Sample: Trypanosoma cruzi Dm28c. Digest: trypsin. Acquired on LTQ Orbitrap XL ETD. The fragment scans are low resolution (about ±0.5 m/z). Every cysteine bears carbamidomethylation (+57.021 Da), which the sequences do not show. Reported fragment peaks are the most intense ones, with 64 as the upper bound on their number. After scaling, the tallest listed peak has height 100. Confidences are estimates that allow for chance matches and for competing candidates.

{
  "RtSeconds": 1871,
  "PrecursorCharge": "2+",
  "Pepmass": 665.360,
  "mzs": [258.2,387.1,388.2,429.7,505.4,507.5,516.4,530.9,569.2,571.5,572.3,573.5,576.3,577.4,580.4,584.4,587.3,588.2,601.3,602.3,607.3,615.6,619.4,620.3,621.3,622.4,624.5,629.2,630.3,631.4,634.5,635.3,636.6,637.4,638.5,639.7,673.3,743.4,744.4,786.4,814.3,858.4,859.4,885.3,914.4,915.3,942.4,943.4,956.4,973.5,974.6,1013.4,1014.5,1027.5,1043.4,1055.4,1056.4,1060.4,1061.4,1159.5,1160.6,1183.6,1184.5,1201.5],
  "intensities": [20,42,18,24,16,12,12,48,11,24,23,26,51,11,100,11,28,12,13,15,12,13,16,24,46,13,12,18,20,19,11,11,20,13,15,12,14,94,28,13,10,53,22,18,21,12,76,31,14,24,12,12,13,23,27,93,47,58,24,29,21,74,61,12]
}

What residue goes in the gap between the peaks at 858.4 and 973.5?
The spacing comes out at 115.1. That corresponds to aspartate (D), residue mass 115.0.

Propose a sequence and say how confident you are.
GIVSDDRAQLQK
Assignment confidence: confident, 99%

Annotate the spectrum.
y3	388.2
y7^2	429.7
y4	516.4
y9^2	530.9
b6-H2O or y5-H2O	569.2
y10^2	580.4
y5	587.3
y5 iso1	588.2
y6	743.4
y6 iso1	744.4
b8	814.3
y7	858.4
y7 iso1	859.4
a9	914.4
b9	942.4
b9 iso1	943.4
y8-NH3	956.4
y8	973.5
y8 iso1	974.6
a10	1027.5
y9-NH3	1043.4
b10	1055.4
b10 iso1	1056.4
y9	1060.4
y9 iso1	1061.4
y10	1159.5
y10 iso1	1160.6
b11	1183.6
b11 iso1	1184.5